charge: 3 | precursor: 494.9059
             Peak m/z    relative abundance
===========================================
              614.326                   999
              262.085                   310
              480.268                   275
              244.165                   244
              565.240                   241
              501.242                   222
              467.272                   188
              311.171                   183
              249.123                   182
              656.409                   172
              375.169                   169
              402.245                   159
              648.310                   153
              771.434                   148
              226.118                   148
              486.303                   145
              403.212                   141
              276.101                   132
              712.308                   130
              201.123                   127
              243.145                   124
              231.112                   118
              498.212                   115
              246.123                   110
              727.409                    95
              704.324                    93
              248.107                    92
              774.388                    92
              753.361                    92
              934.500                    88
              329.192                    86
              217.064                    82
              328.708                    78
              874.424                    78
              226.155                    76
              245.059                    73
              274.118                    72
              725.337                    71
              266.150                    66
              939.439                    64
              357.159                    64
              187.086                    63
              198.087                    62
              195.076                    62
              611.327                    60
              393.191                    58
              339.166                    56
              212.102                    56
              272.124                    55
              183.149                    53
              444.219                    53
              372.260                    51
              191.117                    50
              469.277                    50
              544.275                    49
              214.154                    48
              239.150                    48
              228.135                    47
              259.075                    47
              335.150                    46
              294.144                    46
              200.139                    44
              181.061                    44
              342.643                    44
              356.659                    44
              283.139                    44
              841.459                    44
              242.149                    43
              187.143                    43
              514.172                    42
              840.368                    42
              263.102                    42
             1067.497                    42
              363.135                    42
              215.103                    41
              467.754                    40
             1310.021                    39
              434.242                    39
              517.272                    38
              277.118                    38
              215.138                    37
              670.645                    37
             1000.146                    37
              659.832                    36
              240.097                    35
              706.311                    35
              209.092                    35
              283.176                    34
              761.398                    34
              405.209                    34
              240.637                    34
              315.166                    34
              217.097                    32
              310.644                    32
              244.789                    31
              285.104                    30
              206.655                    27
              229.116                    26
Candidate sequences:
- M(ox)QSWYDGLNKPK | secure
Elemental formula: C66H99N17O20S
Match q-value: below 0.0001
Protein: CrtK protein (crtK-1, Q8KEI1)
Taxon: Chlorobaculum tepidum
Assignments: 244.17 = y2, 372.26 = y3, 486.30 = y4, 656.41 = y6, 328.71 = y6++, 771.43 = y7, 934.50 = y8, 467.75 = y8++, 403.21 = y10+++, 276.10 = b2, 363.14 = b3, 226.16 = y2-H2O, 469.28 = y4-NH3, 212.10 = b2-CH4SO, 259.08 = b2-NH3, 248.11 = a2

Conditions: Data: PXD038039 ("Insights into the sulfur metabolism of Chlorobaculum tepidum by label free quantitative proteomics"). Biological source: Chlorobaculum tepidum TLS. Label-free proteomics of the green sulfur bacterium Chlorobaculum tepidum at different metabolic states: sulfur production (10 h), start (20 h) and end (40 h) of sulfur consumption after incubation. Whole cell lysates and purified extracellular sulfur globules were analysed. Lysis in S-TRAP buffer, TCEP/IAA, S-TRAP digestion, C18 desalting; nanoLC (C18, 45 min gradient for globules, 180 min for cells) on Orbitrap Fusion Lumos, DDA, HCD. Sample details: material: whole cell lysate; time: 40 hours post incubation. The enzyme used for digestion was trypsin. Fragmentation was carried out by HCD.